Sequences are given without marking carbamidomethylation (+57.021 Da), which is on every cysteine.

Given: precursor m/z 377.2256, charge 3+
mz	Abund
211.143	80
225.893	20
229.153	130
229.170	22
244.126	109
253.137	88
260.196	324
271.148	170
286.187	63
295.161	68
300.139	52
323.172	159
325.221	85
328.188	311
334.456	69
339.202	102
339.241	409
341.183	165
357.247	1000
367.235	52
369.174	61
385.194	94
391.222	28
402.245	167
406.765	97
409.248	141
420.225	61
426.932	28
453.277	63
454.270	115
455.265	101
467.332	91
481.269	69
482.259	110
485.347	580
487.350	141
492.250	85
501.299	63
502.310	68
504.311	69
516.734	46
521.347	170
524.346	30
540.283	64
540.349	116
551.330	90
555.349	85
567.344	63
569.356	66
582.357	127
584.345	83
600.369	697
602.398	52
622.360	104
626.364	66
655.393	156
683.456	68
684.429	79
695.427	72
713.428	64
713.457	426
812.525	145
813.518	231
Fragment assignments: y3 357.25, y5 600.37, y4 485.35, y6 713.46, y3-H2O 339.24, y2 260.20, internal-VLD 328.19, internal-DKP 341.18, y7 812.53, y5-H2O 582.36, y7^2 406.77, y4-H2O 467.33, b3-H2O 300.14
Top hit: SMVVLDKPIK
Reliability: high
Chemical formula: C51H92N12O14S
Error: -2.4 ppm
Matched intensity: 50%
Bond coverage: 6 of 9
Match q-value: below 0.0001
Protein's organism: Caulobacter vibrioides
Neutral mass: 1128.655 Da

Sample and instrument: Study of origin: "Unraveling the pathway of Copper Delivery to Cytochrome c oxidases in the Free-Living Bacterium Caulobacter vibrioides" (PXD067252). Organism(s): Caulobacter vibrioides NA1000. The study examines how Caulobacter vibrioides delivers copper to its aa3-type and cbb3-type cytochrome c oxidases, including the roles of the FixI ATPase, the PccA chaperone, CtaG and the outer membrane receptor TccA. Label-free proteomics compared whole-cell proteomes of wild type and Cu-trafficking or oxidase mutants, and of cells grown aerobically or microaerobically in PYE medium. Sample conditions: strain: NA1000; material: whole cells. The sample was digested using trypsin. MS used: timsTOF Pro.